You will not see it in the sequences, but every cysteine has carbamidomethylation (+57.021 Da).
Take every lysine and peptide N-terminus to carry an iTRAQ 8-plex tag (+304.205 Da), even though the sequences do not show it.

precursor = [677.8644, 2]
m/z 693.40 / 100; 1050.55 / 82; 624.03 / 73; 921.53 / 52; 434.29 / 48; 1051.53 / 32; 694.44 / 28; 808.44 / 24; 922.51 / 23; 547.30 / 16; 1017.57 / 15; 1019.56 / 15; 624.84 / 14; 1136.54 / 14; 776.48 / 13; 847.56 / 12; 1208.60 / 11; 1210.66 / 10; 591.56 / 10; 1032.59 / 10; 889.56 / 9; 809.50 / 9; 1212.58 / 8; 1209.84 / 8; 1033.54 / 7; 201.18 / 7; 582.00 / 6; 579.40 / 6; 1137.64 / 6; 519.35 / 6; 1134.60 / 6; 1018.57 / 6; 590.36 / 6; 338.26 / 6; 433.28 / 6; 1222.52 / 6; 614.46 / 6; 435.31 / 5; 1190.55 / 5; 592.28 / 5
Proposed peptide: ELDNLQYR
Estimated confidence: confident, 99%
Mods: only the fixed ones
Calculated monoisotopic mass: 1353.7195 Da
Precursor mass error: -3.9 ppm
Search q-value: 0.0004
Residues whose order the peaks leave open: Y7-R8
Matched peaks: [(338.26, "y(2)"), (434.29, "b(1)"), (435.31, "b(1) isotope"), (519.35, "a(2)"), (547.30, "b(2)"), (579.40, "y(4)"), (693.40, "y(5)"), (694.44, "y(5) isotope"), (776.48, "b(4)"), (808.44, "y(6)"), (809.50, "y(6) isotope"), (889.56, "b(5)"), (921.53, "y(7)"), (922.51, "y(7) isotope"), (1017.57, "b(6)"), (1018.57, "b(6) isotope")]

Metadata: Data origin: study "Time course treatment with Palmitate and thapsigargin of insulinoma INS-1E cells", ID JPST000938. Species of origin: Rattus rattus. The digesting enzyme was trypsin. These are CID spectra acquired on LTQ Orbitrap Velos. Fragments were measured at unit resolution, so match them within 0.5 m/z.